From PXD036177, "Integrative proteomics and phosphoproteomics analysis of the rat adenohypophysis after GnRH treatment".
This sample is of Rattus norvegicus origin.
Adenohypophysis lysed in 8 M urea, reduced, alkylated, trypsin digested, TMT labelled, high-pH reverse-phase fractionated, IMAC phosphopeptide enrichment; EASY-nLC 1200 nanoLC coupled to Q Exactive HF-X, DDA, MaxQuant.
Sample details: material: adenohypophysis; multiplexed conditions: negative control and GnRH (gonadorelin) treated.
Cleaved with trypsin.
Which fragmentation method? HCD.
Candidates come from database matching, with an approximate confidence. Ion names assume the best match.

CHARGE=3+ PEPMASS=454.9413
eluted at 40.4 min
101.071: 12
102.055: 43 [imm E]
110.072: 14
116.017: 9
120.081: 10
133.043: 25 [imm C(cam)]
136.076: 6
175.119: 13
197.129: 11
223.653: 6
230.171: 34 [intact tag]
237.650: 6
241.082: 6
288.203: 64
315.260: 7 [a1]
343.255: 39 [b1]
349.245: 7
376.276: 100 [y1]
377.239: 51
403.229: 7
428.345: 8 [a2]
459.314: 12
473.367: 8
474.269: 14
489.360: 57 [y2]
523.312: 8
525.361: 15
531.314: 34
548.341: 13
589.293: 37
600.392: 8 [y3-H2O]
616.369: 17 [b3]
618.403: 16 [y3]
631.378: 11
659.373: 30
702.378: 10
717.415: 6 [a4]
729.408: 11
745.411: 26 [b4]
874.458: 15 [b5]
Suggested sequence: [TMT6plex]-LLC[Carbamidomethyl]EELK[TMT6plex]
How sure: 50%
Other contenders: [TMT6plex]-LIC[Carbamidomethyl]EELK[TMT6plex] 50%
Mass alone cannot separate the I and L versions.
Neutral mass: 1361.802 Da